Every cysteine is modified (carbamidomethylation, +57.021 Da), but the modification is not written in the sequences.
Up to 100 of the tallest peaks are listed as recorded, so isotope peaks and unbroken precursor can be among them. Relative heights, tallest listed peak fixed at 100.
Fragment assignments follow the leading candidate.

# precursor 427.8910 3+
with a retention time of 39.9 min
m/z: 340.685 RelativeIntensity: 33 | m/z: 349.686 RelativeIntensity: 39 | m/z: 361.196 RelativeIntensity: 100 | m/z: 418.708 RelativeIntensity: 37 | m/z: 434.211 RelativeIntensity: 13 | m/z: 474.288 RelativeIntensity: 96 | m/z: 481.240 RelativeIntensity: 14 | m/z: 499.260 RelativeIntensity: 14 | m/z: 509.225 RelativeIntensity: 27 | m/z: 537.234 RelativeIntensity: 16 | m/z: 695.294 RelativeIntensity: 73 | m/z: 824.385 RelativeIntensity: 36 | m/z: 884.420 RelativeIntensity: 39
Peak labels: y2+ +WR = 361.196 | y3+ +L = 474.288 | y7+ = 884.420 | y8++ +L = 499.260 | b5+ = 537.234 | b7+ +AS = 695.294 | y7-NH3++ = 434.211
Hits:
* ANVLDASILWR, carrying an aluminium ion in place of three protons (+23.958 Da) at an undetermined site [90%]

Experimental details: Source species: Arabidopsis thaliana. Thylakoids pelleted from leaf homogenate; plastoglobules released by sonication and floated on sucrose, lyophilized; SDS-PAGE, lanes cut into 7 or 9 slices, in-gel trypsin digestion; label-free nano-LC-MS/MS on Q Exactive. Sample conditions: strain: Col-0; time: 2.5 weeks growth; medium: soil, 16 hour photoperiod. The peptides come from proteins digested with trypsin. Instrument used: Q Exactive.